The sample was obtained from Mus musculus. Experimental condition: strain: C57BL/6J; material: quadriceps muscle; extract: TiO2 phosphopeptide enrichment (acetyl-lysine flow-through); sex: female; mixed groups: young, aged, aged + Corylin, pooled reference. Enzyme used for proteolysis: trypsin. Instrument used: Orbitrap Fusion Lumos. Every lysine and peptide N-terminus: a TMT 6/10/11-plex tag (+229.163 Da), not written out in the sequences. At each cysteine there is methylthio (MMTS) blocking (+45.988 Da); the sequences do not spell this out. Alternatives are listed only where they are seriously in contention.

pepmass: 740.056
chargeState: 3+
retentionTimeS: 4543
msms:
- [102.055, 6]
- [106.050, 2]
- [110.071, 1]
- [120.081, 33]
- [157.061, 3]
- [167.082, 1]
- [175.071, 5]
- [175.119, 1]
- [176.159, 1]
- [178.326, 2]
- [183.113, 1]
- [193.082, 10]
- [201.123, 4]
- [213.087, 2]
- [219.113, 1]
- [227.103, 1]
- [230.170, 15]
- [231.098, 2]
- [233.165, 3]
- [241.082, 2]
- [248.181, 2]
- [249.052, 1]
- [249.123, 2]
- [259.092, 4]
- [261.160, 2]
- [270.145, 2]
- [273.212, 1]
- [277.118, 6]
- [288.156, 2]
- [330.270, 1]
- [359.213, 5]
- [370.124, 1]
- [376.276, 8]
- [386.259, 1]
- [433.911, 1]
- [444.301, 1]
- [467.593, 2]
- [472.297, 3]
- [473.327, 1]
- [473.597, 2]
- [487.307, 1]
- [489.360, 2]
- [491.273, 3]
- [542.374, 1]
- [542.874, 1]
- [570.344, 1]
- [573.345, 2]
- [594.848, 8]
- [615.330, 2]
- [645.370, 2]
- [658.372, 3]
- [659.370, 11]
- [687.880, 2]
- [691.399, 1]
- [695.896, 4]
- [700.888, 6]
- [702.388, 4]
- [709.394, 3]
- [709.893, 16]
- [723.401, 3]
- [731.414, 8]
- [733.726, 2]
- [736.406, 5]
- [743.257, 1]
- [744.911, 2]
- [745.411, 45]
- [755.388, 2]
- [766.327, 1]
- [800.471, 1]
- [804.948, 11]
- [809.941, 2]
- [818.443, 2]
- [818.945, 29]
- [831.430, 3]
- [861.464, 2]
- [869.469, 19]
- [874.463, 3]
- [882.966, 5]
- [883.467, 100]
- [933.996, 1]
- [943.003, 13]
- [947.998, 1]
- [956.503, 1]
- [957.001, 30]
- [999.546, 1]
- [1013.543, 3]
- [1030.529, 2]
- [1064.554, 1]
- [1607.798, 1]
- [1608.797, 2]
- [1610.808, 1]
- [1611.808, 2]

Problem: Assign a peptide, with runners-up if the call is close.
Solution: ELTEEKETAFEFLSS [firm]

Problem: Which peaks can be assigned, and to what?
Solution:
102.055	immonium E
106.050	y1
120.081	immonium F
175.071	y2-H2O
183.113	internal LS-H2O
193.082	y2
201.123	internal LS
213.087	internal TE-H2O
219.113	internal AF
230.170	tag ion
231.098	internal TE
233.165	internal FL-CO
241.082	internal EE-H2O
249.123	internal FE-CO
259.092	internal EE
261.160	internal FL
277.118	internal FE
288.156	y3-H2O
359.213	b1
444.301	a2
472.297	b2
487.307	internal EK
573.345	b3
594.848	b6++
659.370	b7++
700.888	b8-H2O++
702.388	b4
709.893	b8++
736.406	b9-H2O++
745.411	b9++
809.941	b10-H2O++
818.945	b10++
831.430	b5
874.463	b11-H2O++
883.467	b11++
947.998	b12-H2O++
957.001	b12++
1013.543	b13++

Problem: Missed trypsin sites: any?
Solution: After K6; 1 in total.

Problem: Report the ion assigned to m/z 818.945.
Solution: m/z 818.945 is labelled b10++, which refers to the first 10 residues (ELTEEKETAF), charge 2+.

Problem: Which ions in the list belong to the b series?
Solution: b1, b2, b3, b4, b5, b6, b7, b8, b9, b10, b11, b12 and b13.

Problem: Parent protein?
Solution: Malate dehydrogenase, cytoplasmic (Mdh1, P14152), residues 319 to 333.